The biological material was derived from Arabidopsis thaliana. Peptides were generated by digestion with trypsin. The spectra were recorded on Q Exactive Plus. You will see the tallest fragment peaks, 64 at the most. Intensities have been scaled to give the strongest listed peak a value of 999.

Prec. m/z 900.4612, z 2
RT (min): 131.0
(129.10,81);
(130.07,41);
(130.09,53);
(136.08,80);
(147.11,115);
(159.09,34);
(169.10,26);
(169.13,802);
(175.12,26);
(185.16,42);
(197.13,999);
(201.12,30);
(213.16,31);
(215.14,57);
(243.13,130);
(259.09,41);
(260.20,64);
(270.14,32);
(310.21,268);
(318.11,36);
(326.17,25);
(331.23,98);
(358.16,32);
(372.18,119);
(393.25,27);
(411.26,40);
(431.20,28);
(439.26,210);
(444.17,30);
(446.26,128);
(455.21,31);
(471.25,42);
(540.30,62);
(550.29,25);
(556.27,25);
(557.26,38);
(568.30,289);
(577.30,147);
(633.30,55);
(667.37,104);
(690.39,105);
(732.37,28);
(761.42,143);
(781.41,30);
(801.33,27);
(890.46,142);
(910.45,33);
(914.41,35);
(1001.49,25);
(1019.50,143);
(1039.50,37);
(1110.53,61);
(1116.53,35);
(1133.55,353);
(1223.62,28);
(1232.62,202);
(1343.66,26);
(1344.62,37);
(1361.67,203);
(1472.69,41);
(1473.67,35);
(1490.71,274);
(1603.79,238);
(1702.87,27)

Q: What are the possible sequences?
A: PVIEEVNEEALMDAIK - very high

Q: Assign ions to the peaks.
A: 147.11 is y1 | 260.20 is y2 | 331.23 is y3 | 446.26 is y4 | 577.30 is y5 | 690.39 is y6 | 761.42 is y7 | 890.46 is y8 | 1019.50 is y9 | 1133.55 is y10 | 1232.62 is y11 | 1361.67 is y12 | 1490.71 is y13 | 1603.79 is y14 | 1702.87 is y15 | 197.13 is b2 | 310.21 is b3 | 439.26 is b4 | 568.30 is b5 | 667.37 is b6 | 781.41 is b7 | 910.45 is b8 | 1039.50 is b9 | 1110.53 is b10 | 1223.62 is b11 | 129.10 is y1-18 | 130.09 is y1-17 | 1001.49 is y9-18 | 1116.53 is y10-17 | 1343.66 is y12-18 | 1472.69 is y13-18 | 1473.67 is y13-17 | 550.29 is b5-18 | 169.13 is a2 | 411.26 is a4 | 540.30 is a5 | 185.16 is int. VI-28 | 213.16 is int. VI | 215.14 is int. IE-28 | 243.13 is int. IE | 259.09 is int. EE | 318.11 is int. MDA | 358.16 is int. EEV | 372.18 is int. IEE | 431.20 is int. ALMD | 444.17 is int. NEEA | 471.25 is int. VIEE

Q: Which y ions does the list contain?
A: y1, y2, y3, y4, y5, y6, y7, y8, y9, y10, y11, y12, y13, y14 and y15.

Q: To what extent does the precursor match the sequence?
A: The theoretical value, m/z 900.4584, yields a relative error of +3.1 ppm.

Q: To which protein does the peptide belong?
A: Nascent polypeptide-associated complex subunit alpha-like protein 4 (At4g10480, Q9SZY1), residues 4 to 19.

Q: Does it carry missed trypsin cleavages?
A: No site was missed.